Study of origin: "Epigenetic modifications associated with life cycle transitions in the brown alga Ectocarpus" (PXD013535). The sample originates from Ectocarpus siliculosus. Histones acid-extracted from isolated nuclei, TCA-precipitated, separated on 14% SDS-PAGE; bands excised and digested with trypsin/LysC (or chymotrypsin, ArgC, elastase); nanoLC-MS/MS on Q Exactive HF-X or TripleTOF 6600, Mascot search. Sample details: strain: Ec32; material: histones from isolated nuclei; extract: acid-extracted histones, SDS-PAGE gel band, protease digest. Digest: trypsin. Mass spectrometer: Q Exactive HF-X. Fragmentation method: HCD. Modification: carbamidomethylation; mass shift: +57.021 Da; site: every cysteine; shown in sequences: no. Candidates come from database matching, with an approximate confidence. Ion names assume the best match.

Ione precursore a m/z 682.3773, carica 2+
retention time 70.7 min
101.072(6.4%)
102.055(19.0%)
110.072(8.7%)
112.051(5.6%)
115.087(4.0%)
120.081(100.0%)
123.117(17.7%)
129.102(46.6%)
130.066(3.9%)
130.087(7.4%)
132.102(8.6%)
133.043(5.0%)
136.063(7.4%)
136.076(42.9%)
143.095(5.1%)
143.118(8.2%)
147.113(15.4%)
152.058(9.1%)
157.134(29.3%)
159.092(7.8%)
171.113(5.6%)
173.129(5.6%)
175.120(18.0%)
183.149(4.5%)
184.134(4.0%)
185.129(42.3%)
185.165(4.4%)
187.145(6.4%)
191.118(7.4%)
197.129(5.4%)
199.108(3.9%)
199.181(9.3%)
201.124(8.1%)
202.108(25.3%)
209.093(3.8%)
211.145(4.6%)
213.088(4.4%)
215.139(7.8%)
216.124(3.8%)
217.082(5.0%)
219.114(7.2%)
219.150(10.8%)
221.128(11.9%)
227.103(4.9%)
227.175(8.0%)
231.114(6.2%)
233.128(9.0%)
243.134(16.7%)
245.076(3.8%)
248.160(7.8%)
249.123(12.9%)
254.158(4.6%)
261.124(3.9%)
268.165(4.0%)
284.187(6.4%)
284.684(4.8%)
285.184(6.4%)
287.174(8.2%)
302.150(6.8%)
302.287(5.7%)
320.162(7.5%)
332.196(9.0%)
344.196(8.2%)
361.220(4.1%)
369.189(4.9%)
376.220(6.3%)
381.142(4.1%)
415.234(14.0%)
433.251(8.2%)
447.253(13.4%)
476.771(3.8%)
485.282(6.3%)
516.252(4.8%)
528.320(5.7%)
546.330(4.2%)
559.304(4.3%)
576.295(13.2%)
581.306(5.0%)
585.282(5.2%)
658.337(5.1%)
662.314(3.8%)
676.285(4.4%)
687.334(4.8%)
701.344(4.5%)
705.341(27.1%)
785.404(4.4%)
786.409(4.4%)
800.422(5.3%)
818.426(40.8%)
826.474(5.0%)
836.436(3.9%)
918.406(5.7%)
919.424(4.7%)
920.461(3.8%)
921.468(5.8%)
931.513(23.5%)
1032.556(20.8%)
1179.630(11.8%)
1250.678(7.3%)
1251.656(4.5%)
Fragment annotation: 101.072: immonium Q, 102.055: immonium E, 120.081: immonium F, 129.102: y1-H2O, 130.087: y1-NH3, 147.113: y1, 157.134: a2, 185.129: b2, 187.145: internal-TL-CO, 191.118: internal-AF-CO, 197.129: internal-TL-H2O, 199.181: internal-LL-CO, 215.139: internal-TL, 219.114: internal-AF, 221.128: internal-FT-CO, 227.175: internal-LL, 231.114: internal-FT-H2O, 243.134: internal-LE, 248.160: y2, 249.123: internal-FT, 302.150: internal-AFT-H2O, 320.162: internal-AFT, 332.196: b3, 376.220: y3, 415.234: b4-H2O, 433.251: b4, 447.253: y4, 528.320: b5-H2O, 546.330: b5, 576.295: y5, 581.306: y10-H2O 2+, 687.334: y6-H2O, 705.341: y6, 800.422: y7-H2O, 818.426: y7, 931.513: y8, 1032.556: y9, 1179.630: y10, 1250.678: y11
Match: IAFTLLEEAQTK (99%)
Chemical formula: C62H102N14O20; Monoisotopic mass: 1362.7395 Da; Mass error: +0.4 ppm; Backbone bonds with an ion: 11 of 11; Protein: Soluble NSF Attachment Protein (SNAP) Receptor (SNARE), Vesicle-associated membrane protein (SNR6, D8LQ56); Protein positions: 82-93; Protein's organism: Ectocarpus siliculosus; Measured neutral mass: 1362.740 Da; Order not shown by the fragments: none